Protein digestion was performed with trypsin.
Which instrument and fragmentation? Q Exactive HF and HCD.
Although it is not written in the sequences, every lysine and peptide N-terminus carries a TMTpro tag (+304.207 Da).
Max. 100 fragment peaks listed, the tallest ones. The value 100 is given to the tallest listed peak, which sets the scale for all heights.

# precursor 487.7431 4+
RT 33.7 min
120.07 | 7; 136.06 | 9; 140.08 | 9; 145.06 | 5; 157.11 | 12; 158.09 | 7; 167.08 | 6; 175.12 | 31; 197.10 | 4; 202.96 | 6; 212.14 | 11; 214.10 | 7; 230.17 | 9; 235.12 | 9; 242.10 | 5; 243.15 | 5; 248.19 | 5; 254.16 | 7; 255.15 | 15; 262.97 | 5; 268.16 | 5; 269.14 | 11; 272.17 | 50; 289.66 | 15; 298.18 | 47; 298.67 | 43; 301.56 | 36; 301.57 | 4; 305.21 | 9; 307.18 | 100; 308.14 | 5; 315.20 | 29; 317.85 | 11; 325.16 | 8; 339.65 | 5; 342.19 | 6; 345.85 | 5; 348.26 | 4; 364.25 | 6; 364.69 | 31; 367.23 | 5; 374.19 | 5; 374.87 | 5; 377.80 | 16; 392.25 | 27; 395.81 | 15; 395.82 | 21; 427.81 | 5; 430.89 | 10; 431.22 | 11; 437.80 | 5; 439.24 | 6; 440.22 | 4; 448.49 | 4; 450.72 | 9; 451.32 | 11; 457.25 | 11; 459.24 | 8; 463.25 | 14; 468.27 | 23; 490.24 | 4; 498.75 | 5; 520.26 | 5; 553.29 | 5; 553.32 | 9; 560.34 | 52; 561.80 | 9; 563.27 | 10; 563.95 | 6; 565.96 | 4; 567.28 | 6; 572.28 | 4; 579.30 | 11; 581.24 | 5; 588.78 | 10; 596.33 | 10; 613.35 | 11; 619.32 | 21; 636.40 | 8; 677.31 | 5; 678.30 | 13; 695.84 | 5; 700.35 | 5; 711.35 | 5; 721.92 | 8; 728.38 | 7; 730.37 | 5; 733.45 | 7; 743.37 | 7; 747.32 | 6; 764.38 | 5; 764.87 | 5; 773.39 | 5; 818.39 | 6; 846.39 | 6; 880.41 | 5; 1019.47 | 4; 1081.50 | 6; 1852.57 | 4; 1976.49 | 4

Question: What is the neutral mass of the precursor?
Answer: Multiplying (m/z − 1.00728) by 4 gives a neutral mass of 1946.943 Da.

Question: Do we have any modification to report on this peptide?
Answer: Yes, the peptide bears phosphorylation on S3.

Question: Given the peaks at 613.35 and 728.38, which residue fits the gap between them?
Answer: The separation is 115.03, consistent with aspartate (D) at residue mass 115.03.

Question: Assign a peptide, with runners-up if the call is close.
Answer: SVS[Phospho]PHRGDDQGRPR, 99%

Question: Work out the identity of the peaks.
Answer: y1 = 175.12 | y2 = 272.17 | y4++ = 243.15 | y5 = 613.35 | y5++ = 307.18 | y6 = 728.38 | y6++ = 364.69 | y8++ = 450.72 | y11+++ = 430.89 | b1 = 392.25 | y1-H2O = 157.11 | y1-NH3 = 158.09 | y2-H2O = 254.16 | y2-NH3 = 255.15 | y4-NH3 = 468.27 | y5-NH3 = 596.33 | y5-NH3++ = 298.67 | y6-NH3 = 711.35 | y9-NH3++ = 520.26 | y10-NH3++ = 588.78 | b3-H3PO4 = 560.34 | b8-H3PO4++ = 561.80 | b9-H3PO4++ = 619.32 | a1 = 364.25 | parent-H3PO4++++ = 463.25 | internal PH = 235.12 | internal QGR = 342.19 | internal QGRP = 439.24 | internal PHRGD = 563.27 | internal PHRGDD = 678.30 | intact tag = 305.21 | y11+++ isotope = 431.22

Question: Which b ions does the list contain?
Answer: b1.

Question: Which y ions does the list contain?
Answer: y1, y2, y4, y5, y6, y8 and y11.

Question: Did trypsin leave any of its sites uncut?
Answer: Uncut after R6; total 1.